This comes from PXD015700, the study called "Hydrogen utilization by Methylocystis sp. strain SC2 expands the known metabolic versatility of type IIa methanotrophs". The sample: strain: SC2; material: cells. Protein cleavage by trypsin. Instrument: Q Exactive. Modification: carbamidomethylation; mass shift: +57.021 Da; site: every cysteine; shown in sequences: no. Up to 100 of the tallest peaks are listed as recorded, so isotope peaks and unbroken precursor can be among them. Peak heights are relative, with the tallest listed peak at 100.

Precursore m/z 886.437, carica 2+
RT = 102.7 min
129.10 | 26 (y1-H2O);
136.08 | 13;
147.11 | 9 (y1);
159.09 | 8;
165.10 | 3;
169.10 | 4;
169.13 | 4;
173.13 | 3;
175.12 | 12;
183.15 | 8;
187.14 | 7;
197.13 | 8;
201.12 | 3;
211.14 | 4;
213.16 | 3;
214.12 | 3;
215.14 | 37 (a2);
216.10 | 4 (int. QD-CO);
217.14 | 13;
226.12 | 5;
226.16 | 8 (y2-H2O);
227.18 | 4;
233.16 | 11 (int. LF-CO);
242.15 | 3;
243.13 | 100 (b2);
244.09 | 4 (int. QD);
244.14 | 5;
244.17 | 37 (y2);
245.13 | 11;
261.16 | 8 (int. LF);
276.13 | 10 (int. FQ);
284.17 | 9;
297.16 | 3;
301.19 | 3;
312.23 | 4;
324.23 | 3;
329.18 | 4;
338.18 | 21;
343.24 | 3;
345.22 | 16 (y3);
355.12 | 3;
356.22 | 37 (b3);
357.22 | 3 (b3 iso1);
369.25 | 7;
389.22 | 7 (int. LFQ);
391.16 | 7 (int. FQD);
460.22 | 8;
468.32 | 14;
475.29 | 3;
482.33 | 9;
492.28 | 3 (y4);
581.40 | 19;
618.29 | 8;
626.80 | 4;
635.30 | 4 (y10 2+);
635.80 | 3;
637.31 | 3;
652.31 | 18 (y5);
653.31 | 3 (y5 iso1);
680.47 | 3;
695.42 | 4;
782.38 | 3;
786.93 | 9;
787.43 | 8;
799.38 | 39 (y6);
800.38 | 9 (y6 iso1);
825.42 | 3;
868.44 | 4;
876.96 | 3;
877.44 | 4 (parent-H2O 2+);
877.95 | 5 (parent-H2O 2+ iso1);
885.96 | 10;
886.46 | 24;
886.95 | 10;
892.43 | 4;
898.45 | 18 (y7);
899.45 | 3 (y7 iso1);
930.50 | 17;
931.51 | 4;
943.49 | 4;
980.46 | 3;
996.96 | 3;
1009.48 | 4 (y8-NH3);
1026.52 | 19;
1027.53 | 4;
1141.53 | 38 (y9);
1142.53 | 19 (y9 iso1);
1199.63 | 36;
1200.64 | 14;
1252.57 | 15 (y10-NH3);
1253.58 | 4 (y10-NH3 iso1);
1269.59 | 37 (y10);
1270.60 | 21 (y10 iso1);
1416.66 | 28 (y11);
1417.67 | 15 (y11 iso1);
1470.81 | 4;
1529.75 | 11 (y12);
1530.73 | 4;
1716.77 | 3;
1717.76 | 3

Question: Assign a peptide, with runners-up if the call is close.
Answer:
1) LELFQDQVFCFTPK, 99%